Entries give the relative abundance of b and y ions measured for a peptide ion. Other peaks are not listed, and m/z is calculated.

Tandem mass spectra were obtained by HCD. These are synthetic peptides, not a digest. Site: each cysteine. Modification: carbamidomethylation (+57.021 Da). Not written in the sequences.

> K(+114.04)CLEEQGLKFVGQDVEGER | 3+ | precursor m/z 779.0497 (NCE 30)
175.119 10 y1
304.162 1 y2
361.183 13 y3
403.176 16 b2
480.216 2 b7++
490.226 8 y4
494.738 2 y9++
516.260 15 b3
568.273 2 y10++
589.294 21 y5
600.806 2 b9++
632.320 23 y11++
645.302 7 b4
674.340 19 b10++
688.862 2 y12++
704.321 14 y6
717.373 10 y13++
723.874 12 b11++
752.385 4 b12++
774.345 9 b5
781.402 11 y14++
816.414 2 b13++
832.380 14 y7
845.923 19 y15++
873.928 5 b14++
889.401 100 y8
902.404 9 b6
910.445 34 y16++
959.425 13 b7
966.987 61 y17++
987.983 3 b16++
988.469 49 y9
1016.494 2 b17++
1047.002 39 y18++
1072.509 22 b8
1135.538 49 y10
1263.633 10 y11
1433.738 3 y13

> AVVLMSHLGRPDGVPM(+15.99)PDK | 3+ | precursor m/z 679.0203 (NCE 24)
147.113 18 y1
171.113 53 b2
270.181 63 b3
359.193 12 y3
383.265 26 b4
514.306 6 b5
532.805 26 b10++
564.279 9 y10++
592.790 34 y11++
603.281 15 y5
638.845 22 b12++
649.332 19 y12++
667.356 10 b13++
716.890 9 b14++
717.862 28 y13++
738.397 9 b7
759.371 12 y7
761.378 98 y14++
826.898 100 y15++
838.934 21 b16++
883.440 81 y16++
887.461 3 b17++
932.974 81 y17++
944.974 12 b18++

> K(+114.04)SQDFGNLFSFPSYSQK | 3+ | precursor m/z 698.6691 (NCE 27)
147.113 2 y1
275.171 2 y2
330.177 4 b2
355.179 22 y6++
362.203 7 y3
428.714 9 y7++
446.201 11 b7++
458.236 3 b3
502.743 21 b8++
525.267 5 y4
545.764 4 y9++
573.263 6 b4
576.278 3 b9++
612.299 8 y5
619.794 4 b10++
693.328 4 b11++
709.352 100 y6
720.331 7 b5
777.353 8 b6
856.420 25 y7
891.396 43 b7
926.431 2 y16++
943.452 67 y8
1004.480 29 b8
1090.520 32 y9
1151.548 3 b9
1238.580 3 b10
1385.648 2 b11